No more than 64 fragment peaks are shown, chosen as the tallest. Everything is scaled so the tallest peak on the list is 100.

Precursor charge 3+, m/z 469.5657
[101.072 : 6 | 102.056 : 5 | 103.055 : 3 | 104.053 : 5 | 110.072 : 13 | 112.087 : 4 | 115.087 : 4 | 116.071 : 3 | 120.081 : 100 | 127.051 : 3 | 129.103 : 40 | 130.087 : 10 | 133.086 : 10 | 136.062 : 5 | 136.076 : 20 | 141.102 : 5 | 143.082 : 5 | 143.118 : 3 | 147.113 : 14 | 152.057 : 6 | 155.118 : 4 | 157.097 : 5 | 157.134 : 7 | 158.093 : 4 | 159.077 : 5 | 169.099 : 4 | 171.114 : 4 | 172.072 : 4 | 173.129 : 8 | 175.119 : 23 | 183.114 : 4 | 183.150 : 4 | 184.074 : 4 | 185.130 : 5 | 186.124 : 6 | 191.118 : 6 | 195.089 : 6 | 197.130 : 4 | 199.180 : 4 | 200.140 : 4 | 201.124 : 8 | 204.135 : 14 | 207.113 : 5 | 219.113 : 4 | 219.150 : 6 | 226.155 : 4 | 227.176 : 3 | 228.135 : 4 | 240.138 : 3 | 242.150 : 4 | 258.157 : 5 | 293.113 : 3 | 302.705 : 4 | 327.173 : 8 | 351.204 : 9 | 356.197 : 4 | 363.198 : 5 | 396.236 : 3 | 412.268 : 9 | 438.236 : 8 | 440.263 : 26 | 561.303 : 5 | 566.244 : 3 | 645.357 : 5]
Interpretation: RTS(ph)LFGNLSFGK, 90%; RT(ph)SLFGNLSFGK, 5%
Same sequence; the site is what is uncertain.
Mods: phosphorylation on S3
Chemical formula: C60H96N17O20P
Calculated monoisotopic mass: 1405.6755 Da
Precursor error: -0.2 ppm
Precursor neutral mass: 1405.675 Da
Order not shown by the fragments: R1-T2, S3-L8
Annotation (first sequence): 112.09 [imm(R-17)], 120.08 [imm(F)], 129.10 [y1-18], 130.09 [y1-17], 147.11 [y1], 186.12 [y2-18], 204.14 [y2], 258.16 [b2], 351.20 [y3], 438.24 [y4], 440.26 [b4-98]

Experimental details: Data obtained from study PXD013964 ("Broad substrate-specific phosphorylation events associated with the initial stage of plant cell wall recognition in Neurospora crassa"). The sample derives from Neurospora crassa. Recorded for this sample: strain: FGSC 2489; genotype: wild type; medium: Vogel's salts, pre-grown on 2% sucrose; treatment: no carbon; time: 1 hour; extract: IMAC phosphopeptide enrichment. Data acquired on Q Exactive.